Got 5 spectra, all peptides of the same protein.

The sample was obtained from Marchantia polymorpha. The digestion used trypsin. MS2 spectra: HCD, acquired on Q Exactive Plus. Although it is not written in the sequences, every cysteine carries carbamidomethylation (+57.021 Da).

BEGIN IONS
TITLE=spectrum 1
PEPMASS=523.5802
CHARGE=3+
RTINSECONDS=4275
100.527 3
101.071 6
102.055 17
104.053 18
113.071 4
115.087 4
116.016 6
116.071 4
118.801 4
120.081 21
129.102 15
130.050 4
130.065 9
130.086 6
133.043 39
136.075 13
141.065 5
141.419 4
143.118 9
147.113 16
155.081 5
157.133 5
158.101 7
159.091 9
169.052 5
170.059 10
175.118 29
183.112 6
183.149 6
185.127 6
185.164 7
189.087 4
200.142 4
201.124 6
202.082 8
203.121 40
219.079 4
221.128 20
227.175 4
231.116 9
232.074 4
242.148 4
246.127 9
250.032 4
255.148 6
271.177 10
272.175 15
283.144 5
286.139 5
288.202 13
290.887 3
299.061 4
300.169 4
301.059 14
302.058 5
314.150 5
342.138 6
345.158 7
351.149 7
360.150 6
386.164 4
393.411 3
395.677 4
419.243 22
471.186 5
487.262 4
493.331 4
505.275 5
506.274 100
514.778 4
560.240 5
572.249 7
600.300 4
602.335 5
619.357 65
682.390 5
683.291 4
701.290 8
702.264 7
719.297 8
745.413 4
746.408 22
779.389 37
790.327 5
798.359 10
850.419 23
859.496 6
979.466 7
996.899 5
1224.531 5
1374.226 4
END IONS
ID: MVNSGTEACLSMLR
Certainty: almost certain, 99%
Fragment assignments: 102.055: imm(E) | 104.053: imm(M) | 133.043: imm(C(cam)) | 175.118: y1 | 183.112: internal-LS-H2O | 201.124: internal-LS | 202.082: internal-NS | 203.121: a2 | 219.079: internal-SM | 231.116: b2 | 232.074: internal-AC | 271.177: y2-NH3 | 288.202: y2 | 345.158: b3 | 360.150: internal-NSGT | 419.243: y3 | 506.274: y4 | 572.249: b6-H2O | 602.335: y5-NH3 | 619.357: y5 | 701.290: b7-H2O | 719.297: b7 | 779.389: y6 | 850.419: y7 | 979.466: y8

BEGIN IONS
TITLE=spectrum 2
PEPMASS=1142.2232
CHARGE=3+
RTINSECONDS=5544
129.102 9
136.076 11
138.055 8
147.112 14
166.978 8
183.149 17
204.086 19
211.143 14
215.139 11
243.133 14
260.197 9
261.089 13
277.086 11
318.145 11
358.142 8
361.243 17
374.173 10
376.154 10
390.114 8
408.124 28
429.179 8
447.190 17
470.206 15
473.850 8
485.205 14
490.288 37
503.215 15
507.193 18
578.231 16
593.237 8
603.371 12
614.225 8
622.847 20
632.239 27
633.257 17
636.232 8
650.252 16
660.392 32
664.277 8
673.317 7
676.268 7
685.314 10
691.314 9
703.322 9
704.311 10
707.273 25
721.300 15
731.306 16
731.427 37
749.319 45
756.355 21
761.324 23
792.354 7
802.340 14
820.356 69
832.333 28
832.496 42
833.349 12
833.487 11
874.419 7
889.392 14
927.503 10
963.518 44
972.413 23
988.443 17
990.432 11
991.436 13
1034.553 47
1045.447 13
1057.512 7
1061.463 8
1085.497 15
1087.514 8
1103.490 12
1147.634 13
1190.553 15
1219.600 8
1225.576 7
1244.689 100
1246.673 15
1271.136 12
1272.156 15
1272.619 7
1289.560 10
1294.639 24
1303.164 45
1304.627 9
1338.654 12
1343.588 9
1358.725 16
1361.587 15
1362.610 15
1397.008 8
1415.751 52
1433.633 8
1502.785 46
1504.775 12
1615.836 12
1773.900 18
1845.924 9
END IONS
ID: EIMEM[Oxidation]VAPAGPM[Oxidation]YQAGTLSGNPLAMTAGIETLK
Certainty: almost certain, 99%
Fragment assignments: 129.102: y1-H2O | 136.076: imm(Y) | 147.112: y1 | 183.149: internal-PL-CO | 211.143: internal-PL | 215.139: a2 | 243.133: b2 | 260.197: y2 | 261.089: internal-ME | 277.086: internal-EM[Oxidation] | 318.145: internal-M[Oxidation]VA | 358.142: internal-EM[Oxidation]V-H2O | 361.243: y3 | 374.173: b3 | 376.154: internal-EM[Oxidation]V | 390.114: internal-MEM[Oxidation]-H2O | 408.124: internal-MEM[Oxidation] | 447.190: internal-EM[Oxidation]VA | 470.206: internal-PAGPM[Oxidation] | 485.205: b4-H2O | 490.288: y4 | 503.215: b4 | 507.193: internal-MEM[Oxidation]V | 603.371: y5 | 622.847: y12²⁺ | 632.239: b5-H2O | 650.252: b5 | 660.392: y6 | 664.277: internal-PM[Oxidation]YQAG | 731.306: b6-H2O | 731.427: y7 | 749.319: b6 | 756.355: b7-CH4SO | 802.340: b7-H2O | 820.356: b7 | 963.518: y9 | 988.443: b9 | 1034.553: y10 | 1147.634: y11 | 1244.689: y12 | 1289.560: b12 | 1294.639: y26-NH3²⁺ | 1303.164: y26²⁺ | 1338.654: y27²⁺ | 1358.725: y13 | 1415.751: y14 | 1502.785: y15

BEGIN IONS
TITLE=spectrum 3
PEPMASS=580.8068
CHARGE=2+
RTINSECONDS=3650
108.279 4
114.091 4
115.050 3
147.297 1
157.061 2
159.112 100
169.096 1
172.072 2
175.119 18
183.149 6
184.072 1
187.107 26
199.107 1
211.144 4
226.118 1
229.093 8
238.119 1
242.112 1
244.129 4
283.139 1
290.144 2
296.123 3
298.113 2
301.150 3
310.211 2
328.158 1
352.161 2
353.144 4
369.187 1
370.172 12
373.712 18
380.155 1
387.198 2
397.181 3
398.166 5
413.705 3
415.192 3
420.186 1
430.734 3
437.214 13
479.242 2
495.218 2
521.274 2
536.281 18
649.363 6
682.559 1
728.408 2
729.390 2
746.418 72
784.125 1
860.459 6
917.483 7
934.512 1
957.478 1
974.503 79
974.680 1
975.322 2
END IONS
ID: SVGGNPIVFDR
Certainty: almost certain, 99%
Fragment assignments: 115.050: internal-GG | 159.112: a2 | 169.096: b2-H2O | 172.072: internal-GN | 175.119: y1 | 183.149: internal-PI-CO | 187.107: b2 | 211.144: internal-PI | 226.118: b3-H2O | 229.093: internal-GGN | 244.129: b3 | 283.139: b4-H2O | 290.144: y2 | 301.150: b4 | 310.211: internal-PIV | 328.158: internal-VGGN | 373.712: y6²⁺ | 387.198: a5 | 397.181: b5-H2O | 398.166: b5-NH3 | 415.192: b5 | 420.186: y3-NH3 | 430.734: y7²⁺ | 437.214: y3 | 479.242: y9-NH3²⁺ | 495.218: b6-NH3 | 536.281: y4 | 649.363: y5 | 728.408: y6-H2O | 729.390: y6-NH3 | 746.418: y6 | 860.459: y7 | 917.483: y8 | 957.478: y9-NH3 | 974.503: y9

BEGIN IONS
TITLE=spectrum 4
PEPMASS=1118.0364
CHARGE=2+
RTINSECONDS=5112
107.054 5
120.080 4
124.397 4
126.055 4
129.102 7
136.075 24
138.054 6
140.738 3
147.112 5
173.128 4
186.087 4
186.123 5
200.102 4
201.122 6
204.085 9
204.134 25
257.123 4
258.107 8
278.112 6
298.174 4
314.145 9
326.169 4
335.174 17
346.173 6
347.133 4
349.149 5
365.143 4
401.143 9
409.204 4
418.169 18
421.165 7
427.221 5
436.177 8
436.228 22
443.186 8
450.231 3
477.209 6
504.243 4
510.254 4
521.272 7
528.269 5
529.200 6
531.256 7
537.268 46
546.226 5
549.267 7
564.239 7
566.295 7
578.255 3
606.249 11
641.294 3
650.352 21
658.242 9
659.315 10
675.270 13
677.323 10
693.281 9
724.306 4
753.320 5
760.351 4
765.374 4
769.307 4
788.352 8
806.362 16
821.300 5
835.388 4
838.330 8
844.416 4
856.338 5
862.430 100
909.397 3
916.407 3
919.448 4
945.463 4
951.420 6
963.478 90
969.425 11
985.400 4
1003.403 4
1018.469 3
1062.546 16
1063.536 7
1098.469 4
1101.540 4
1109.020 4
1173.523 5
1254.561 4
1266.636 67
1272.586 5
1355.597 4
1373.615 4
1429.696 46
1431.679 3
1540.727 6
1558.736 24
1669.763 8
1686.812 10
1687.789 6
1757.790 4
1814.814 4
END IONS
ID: ISYGGAQEYFGVTPDITTMGK
Certainty: almost certain, 99%
Fragment assignments: 120.080: imm(F) | 129.102: y1-H2O | 136.075: imm(Y) | 147.112: y1 | 173.128: a2 | 186.087: internal-GGA | 186.123: y2-H2O | 200.102: internal-AQ | 201.122: b2 | 204.134: y2 | 257.123: internal-GAQ | 258.107: internal-QE | 278.112: internal-YGG | 298.174: internal-VTP | 314.145: internal-GGAQ | 326.169: internal-PDI | 335.174: y3 | 346.173: b3-H2O | 349.149: internal-YGGA | 365.143: internal-SYGG | 427.221: internal-TPDI | 521.272: a6 | 528.269: internal-PDITT | 531.256: b6-H2O | 537.268: y5 | 549.267: b6 | 650.352: y6 | 659.315: b7-H2O | 677.323: b7 | 765.374: y7 | 788.352: b8-H2O | 806.362: b8 | 835.388: y15-NH3²⁺ | 844.416: y8-H2O | 862.430: y8 | 945.463: y9-H2O | 951.420: b9-H2O | 963.478: y9 | 969.425: b9 | 1062.546: y10 | 1109.020: p-H2O²⁺ | 1173.523: b11 | 1266.636: y12 | 1272.586: b12 | 1429.696: y13 | 1540.727: y14-H2O | 1558.736: y14 | 1669.763: y15-NH3 | 1686.812: y15

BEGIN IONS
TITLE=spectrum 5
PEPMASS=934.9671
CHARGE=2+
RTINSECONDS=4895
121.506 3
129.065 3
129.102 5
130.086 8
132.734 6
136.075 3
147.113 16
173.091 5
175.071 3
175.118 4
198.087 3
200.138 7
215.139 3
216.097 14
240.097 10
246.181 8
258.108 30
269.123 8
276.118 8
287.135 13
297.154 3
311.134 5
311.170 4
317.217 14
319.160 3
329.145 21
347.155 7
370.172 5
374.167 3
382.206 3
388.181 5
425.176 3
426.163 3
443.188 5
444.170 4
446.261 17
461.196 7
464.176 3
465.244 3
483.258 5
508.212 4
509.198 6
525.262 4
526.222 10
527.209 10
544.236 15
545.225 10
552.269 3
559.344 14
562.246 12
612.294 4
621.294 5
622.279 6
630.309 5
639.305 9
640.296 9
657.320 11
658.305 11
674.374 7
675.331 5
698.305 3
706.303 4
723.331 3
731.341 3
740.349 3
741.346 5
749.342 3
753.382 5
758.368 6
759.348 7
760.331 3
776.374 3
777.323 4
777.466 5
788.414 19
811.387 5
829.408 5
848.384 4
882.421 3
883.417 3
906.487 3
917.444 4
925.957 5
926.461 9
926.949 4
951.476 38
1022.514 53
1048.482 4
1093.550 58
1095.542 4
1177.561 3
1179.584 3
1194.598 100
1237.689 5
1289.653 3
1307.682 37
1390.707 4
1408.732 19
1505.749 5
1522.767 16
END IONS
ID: SSTANTLTAAYNDIEAVK
Certainty: almost certain, 99%
Fragment assignments: 129.102: y1-H2O | 130.086: y1-NH3 | 136.075: imm(Y) | 147.113: y1 | 173.091: internal-TA | 175.071: b2 | 198.087: internal-NT-H2O | 215.139: internal-TL | 216.097: internal-NT | 246.181: y2 | 258.108: b3-H2O | 269.123: internal-TAN-H2O | 276.118: b3 | 287.135: internal-TAN | 317.217: y3 | 319.160: a4 | 329.145: b4-H2O | 347.155: b4 | 374.167: internal-STAN | 388.181: internal-TANT | 443.188: b5-H2O | 444.170: b5-NH3 | 446.261: y4 | 461.196: b5 | 464.176: internal-AYND | 544.236: b6-H2O | 559.344: y5 | 562.246: b6 | 657.320: b7-H2O | 658.305: b7-NH3 | 674.374: y6 | 675.331: b7 | 753.382: y14-NH3²⁺ | 758.368: b8-H2O | 759.348: b8-NH3 | 776.374: b8 | 788.414: y7 | 829.408: b9-H2O | 925.957: p-H2O²⁺ | 926.461: p-H2O²⁺+i | 951.476: y8 | 1022.514: y9 | 1093.550: y10 | 1194.598: y11 | 1307.682: y12 | 1390.707: y13-H2O | 1408.732: y13 | 1505.749: y14-NH3 | 1522.767: y14

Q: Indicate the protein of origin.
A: glutamate-1-semialdehyde 2,1-aminomutase (MARPO_0094s0038, A0A2R6WG96).

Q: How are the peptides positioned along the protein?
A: SVGGNPIVFDR (85-95), MVNSGTEACLSMLR (168-181), SSTANTLTAAYNDIEAVK (228-245), ISYGGAQEYFGVTPDITTMGK (302-322), EIMEMVAPAGPMYQAGTLSGNPLAMTAGIETLK (338-370).

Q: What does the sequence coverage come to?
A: The coverage comes to 97 of 482 residues, or 20%.